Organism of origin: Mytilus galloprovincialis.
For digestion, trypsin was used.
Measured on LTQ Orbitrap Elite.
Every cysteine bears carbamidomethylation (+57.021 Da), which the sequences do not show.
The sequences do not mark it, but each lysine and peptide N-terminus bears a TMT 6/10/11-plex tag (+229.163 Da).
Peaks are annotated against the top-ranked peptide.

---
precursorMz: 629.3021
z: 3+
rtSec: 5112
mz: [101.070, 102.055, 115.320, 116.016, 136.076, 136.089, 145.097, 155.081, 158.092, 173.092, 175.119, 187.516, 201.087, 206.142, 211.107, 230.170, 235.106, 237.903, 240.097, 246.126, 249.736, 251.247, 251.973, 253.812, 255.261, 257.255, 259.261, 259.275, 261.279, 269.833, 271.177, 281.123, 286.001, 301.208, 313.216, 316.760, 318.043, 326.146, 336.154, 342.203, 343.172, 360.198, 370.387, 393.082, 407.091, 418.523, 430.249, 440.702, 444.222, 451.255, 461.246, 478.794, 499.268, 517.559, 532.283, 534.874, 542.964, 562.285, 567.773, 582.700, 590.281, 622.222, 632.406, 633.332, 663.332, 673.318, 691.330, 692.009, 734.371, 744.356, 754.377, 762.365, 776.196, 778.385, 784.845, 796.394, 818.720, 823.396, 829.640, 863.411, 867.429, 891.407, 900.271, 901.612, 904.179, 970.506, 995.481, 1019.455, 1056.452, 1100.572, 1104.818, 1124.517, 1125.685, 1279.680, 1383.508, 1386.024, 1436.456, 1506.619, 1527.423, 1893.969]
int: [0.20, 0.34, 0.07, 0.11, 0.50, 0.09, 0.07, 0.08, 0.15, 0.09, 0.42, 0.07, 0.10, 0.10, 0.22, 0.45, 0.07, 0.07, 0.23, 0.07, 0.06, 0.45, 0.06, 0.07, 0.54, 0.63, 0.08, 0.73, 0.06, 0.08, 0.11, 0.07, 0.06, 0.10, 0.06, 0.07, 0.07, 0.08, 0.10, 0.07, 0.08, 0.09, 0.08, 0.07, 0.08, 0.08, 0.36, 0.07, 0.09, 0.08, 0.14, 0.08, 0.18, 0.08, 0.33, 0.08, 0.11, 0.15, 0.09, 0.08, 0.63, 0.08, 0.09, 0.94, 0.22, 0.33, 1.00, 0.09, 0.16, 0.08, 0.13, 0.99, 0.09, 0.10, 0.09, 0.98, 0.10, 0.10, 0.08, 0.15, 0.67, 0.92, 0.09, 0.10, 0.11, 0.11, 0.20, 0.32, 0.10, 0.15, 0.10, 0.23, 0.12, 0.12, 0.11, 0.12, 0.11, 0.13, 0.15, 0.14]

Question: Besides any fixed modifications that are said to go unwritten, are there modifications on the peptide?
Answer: No modifications to list.

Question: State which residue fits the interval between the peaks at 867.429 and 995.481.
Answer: The gap equals 128.052 and corresponds to glutamine (Q), which has a residue mass of 128.059.

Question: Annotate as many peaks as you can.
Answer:
101.07	imm(Q)
102.06	imm(E)
136.08	imm(Y)
145.10	internal TA-CO
155.08	internal TA-H2O
158.09	y1-NH3
173.09	internal TA
175.12	y1
201.09	internal AE
230.17	intact tag
235.11	internal AY
301.21	b1
336.15	internal AYT
343.17	y3-NH3
360.20	y3
430.25	b2
444.22	y4-NH3
461.25	y4
532.28	y5
562.29	a3
590.28	b3
633.33	y6
663.33	a4
673.32	b4-H2O
691.33	b4
734.37	a5
744.36	b5-H2O
762.37	b5
778.39	y7-H2O
796.39	y7
863.41	a6
867.43	y8
891.41	b6
995.48	y9

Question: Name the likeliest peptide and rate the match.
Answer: AECTAEQAYTATQGR (0.99)

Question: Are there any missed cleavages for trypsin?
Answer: It has none.